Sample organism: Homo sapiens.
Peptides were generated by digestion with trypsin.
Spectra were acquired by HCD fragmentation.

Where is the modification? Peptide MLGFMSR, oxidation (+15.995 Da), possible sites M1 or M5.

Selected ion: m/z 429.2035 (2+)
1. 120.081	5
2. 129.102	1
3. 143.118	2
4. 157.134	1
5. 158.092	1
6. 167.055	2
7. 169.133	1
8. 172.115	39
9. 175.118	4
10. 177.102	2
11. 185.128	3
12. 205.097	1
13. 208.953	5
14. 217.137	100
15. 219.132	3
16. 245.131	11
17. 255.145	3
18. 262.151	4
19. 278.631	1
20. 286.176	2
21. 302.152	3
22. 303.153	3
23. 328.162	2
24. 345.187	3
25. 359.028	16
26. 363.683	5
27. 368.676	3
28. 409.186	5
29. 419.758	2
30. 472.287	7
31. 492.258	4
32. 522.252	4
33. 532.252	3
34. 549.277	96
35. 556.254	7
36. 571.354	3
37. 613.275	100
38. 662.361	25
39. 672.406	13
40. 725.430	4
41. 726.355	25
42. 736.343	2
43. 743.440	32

b2 at 245.131, y5 at 613.275 and y6 at 726.355 can be matched with the modification on M5, but not with it on M1. The modification is on M5: MLGFM(+15.99)SR.

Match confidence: confident, 99%
Peak assignments:
120.08 → F immonium
158.09 → y1-NH3
175.12 → y1
177.10 → internal-GF-CO
205.10 → internal-GF
217.14 → a2
245.13 → b2
262.15 → y2
278.63 → y4++
302.15 → b3
345.19 → y3-CH4SO
363.68 → y6++
409.19 → y3
492.26 → y4-CH4SO
549.28 → y5-CH4SO
556.25 → y4
613.28 → y5
662.36 → y6-CH4SO
726.36 → y6